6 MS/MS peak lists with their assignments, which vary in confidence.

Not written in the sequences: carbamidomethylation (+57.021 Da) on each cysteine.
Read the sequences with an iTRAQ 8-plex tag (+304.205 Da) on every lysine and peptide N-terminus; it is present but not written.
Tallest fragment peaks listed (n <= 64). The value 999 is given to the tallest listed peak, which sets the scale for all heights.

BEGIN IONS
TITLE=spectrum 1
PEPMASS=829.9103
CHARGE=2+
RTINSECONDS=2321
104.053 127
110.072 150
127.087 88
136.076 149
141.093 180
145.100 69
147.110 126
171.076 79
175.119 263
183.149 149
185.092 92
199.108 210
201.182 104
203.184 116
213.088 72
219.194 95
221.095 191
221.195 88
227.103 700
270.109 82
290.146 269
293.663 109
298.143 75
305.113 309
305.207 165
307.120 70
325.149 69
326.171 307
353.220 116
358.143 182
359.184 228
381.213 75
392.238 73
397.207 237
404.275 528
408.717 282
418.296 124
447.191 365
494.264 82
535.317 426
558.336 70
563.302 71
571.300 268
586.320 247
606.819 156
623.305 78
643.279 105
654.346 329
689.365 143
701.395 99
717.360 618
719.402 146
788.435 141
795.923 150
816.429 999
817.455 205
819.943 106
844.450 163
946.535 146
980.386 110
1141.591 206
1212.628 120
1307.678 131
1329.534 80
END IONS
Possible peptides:
#1 SGHMVPIDAPEMA (confidence 0.99)
Calculated mass: 1657.8111 Da | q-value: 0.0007 | Organism: Penaeus vannamei
Interpreted peaks: 104.053 (immonium M) | 110.072 (immonium H) | 221.095 (y2) | 326.171 (int. PID) | 358.143 (int. PEM) | 392.238 (b1) | 397.207 (int. PIDA) | 447.191 (y4) | 558.336 (a3) | 571.300 (b8^2) | 586.320 (b3) | 606.819 (b9^2) | 689.365 (a4) | 717.360 (b4) | 788.435 (a5) | 816.429 (b5) | 1141.591 (b8) | 1212.628 (b9)

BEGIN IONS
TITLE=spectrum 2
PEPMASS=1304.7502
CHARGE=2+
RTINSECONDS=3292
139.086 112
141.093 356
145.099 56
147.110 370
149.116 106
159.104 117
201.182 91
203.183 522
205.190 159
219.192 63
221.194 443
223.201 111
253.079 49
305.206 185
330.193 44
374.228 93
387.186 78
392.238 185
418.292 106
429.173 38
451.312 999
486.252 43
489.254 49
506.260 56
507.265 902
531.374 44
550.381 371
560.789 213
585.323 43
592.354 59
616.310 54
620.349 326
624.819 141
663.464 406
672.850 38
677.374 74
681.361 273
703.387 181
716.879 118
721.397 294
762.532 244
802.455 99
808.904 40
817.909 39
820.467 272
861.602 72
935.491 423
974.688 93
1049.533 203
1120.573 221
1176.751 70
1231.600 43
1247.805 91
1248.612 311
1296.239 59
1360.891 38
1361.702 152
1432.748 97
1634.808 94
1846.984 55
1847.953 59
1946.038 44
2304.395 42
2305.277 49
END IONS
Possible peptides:
#1 SDLTVDNAQIASDLVVLVK (confidence 0.99)
Calculated mass: 2607.4945 Da | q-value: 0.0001 | Organism: Penaeus vannamei
Interpreted peaks: 387.186 (int. IASD) | 392.238 (b1) | 429.173 (int. DNAQ) | 451.312 (y1) | 489.254 (b2-H2O) | 507.265 (b2) | 550.381 (y2) | 592.354 (a3) | 620.349 (b3) | 663.464 (y3) | 703.387 (b4-H2O) | 721.397 (b4) | 762.532 (y4) | 802.455 (b5-H2O) | 820.467 (b5) | 861.602 (y5) | 935.491 (b6) | 974.688 (y6) | 1049.533 (b7) | 1120.573 (b8) | 1176.751 (y8) | 1231.600 (b9-NH3) | 1248.612 (b9) | 1296.239 (parent-NH3^2) | 1361.702 (b10) | 1432.748 (b11) | 1634.808 (b13) | 1846.984 (b15) | 1946.038 (b16)

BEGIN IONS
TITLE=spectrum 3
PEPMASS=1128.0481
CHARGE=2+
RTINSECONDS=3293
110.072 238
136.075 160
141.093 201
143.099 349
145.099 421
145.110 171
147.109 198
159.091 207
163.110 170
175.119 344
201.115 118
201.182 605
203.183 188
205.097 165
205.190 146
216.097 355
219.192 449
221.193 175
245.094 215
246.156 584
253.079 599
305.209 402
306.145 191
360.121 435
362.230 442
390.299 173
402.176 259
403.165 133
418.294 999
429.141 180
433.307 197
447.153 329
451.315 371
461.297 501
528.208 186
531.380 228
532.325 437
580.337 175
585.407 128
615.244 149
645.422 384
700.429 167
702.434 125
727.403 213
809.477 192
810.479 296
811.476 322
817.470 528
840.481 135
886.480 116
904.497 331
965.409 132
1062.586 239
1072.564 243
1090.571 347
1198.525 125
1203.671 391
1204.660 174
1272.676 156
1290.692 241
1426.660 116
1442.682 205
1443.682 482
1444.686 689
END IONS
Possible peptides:
#1 GVALGDSWISPM(ox)DSVNTW (confidence 0.80)
#2 GVALGDSWISP(ox)MDSVNTW (confidence 0.20)
Too few site-determining ions to place the modification firmly.
Organism: Penaeus vannamei
Interpreted peaks (top candidate): 159.091 (immonium W) | 205.097 (y1) | 305.209 (tag ion) | 306.145 (y2) | 360.121 (int. PM(ox)D) | 362.230 (b1) | 402.176 (y3-H2O) | 403.165 (y3-NH3) | 433.307 (a2) | 447.153 (int. SPM(ox)D) | 461.297 (b2) | 645.422 (b4) | 702.434 (b5) | 817.470 (b6) | 886.480 (b7-H2O) | 904.497 (b7) | 965.409 (y8) | 1062.586 (a8) | 1072.564 (b8-H2O) | 1090.571 (b8) | 1203.671 (b9) | 1272.676 (b10-H2O) | 1290.692 (b10)

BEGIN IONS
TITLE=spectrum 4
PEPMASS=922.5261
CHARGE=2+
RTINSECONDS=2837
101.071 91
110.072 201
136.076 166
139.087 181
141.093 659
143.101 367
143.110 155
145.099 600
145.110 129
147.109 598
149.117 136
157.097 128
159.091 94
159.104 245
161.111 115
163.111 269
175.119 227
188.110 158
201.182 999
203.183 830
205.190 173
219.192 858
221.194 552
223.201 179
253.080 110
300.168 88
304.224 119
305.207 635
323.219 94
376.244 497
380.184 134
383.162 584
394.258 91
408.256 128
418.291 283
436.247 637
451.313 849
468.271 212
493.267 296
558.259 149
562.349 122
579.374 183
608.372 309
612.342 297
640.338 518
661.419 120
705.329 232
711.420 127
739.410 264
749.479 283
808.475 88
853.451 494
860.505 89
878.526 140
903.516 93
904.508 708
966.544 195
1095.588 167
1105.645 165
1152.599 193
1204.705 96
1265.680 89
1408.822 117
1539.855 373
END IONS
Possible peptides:
#1 MGFVNIEGLQK (confidence 0.99)
Calculated mass: 1843.0487 Da | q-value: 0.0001 | Organism: Penaeus vannamei
Interpreted peaks: 101.071 (immonium Q) | 408.256 (a1) | 436.247 (b1) | 451.313 (y1) | 493.267 (b2) | 562.349 (y2-NH3) | 579.374 (y2) | 612.342 (a3) | 640.338 (b3) | 739.410 (b4) | 749.479 (y4) | 853.451 (b5) | 860.505 (y5-H2O) | 878.526 (y5) | 966.544 (b6) | 1095.588 (b7) | 1105.645 (y7) | 1152.599 (b8) | 1204.705 (y8) | 1265.680 (b9) | 1408.822 (y10)

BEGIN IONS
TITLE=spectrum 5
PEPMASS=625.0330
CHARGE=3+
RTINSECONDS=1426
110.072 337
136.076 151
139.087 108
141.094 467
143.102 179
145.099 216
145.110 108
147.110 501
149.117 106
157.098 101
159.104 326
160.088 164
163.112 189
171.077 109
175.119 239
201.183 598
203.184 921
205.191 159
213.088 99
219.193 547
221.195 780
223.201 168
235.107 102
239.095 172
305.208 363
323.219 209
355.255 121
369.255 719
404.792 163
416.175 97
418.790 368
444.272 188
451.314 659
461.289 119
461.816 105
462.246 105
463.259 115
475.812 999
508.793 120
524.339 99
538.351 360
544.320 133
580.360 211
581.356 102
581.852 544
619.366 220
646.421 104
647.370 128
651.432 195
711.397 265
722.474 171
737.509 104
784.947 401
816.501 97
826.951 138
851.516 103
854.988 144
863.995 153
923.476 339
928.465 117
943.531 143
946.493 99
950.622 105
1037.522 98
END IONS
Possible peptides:
#1 KVNPDMEK (confidence 0.99)
Calculated mass: 1872.0907 Da | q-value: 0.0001 | Organism: Penaeus vannamei
Interpreted peaks: 305.208 (tag ion) | 369.255 (b1^2) | 418.790 (b2^2) | 451.314 (y1) | 462.246 (y5^2) | 475.812 (b3^2) | 524.339 (b4^2) | 580.360 (y2) | 581.852 (b5^2) | 619.366 (parent-NH3^3) | 647.370 (b6^2) | 711.397 (y3) | 737.509 (b1) | 923.476 (y5) | 950.622 (b3) | 1037.522 (y6)

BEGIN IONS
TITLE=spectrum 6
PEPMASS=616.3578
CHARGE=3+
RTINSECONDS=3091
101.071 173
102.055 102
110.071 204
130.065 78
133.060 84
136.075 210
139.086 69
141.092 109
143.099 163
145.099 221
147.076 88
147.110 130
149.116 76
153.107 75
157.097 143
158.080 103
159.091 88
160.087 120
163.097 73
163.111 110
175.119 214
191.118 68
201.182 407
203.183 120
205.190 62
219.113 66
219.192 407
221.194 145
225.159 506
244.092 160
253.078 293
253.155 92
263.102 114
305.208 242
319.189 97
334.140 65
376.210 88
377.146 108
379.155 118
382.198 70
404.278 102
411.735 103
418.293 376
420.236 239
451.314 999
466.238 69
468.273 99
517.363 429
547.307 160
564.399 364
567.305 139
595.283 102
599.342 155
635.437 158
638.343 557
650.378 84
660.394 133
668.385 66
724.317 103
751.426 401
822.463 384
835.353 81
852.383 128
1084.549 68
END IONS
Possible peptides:
#1 DFALAFDQAIK (confidence 0.99)
Calculated mass: 1846.0450 Da | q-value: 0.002 | Organism: Penaeus vannamei
Interpreted peaks: 101.071 (immonium Q) | 334.140 (int. AFD) | 420.236 (b1) | 451.314 (y1) | 564.399 (y2) | 567.305 (b2) | 635.437 (y3) | 638.343 (b3) | 751.426 (b4) | 822.463 (b5) | 1084.549 (b7)

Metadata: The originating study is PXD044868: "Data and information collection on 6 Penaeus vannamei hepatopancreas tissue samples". This one is from Penaeus vannamei. Sample details: material: hepatopancreas; treatment: white spot syndrome virus infection; time: 12 h post infection. For digestion, trypsin was used. Instrument for these spectra: Q Exactive HF.